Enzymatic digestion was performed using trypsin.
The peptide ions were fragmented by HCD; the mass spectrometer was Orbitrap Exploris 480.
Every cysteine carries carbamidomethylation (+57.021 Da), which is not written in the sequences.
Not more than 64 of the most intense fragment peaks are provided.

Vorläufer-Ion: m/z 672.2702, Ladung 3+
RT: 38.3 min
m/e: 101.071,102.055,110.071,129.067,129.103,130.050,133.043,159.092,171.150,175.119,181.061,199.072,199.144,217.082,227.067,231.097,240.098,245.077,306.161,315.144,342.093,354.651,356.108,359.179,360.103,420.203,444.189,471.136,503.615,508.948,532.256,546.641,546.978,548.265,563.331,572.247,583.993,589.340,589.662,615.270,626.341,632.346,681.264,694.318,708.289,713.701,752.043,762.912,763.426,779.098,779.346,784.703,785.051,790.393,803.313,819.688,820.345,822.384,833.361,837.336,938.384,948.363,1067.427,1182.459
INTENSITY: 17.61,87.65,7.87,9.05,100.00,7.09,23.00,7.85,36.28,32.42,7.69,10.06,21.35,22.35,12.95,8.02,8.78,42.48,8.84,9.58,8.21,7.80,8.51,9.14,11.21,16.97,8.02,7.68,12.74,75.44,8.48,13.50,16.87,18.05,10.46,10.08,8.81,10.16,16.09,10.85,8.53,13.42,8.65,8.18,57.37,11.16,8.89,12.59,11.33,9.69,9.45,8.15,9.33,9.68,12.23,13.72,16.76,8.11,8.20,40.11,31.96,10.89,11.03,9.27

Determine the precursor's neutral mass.
2013.789 Da, obtained as 3 × (m/z − 1.00728).

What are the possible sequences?
VVCGSSNEDETECQNMR
Confidence: firm

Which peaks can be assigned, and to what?
175.12 y1, 306.16 y2, 420.20 y3, 548.27 y4, 708.29 y5, 354.65 y5²⁺, 837.34 y6, 938.38 y7, 1067.43 y8, 1182.46 y9, 199.14 b2, 359.18 b3, 572.25 b6-H2O, 171.15 a2, 101.07 Q immonium, 102.06 E immonium, 133.04 C(cam) immonium

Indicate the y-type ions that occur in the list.
y1, y2, y3, y4, y5, y6, y7, y8 and y9.

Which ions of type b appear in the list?
b2 and b3.

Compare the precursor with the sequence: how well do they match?
Computed m/z 672.2682, giving +3.0 ppm error.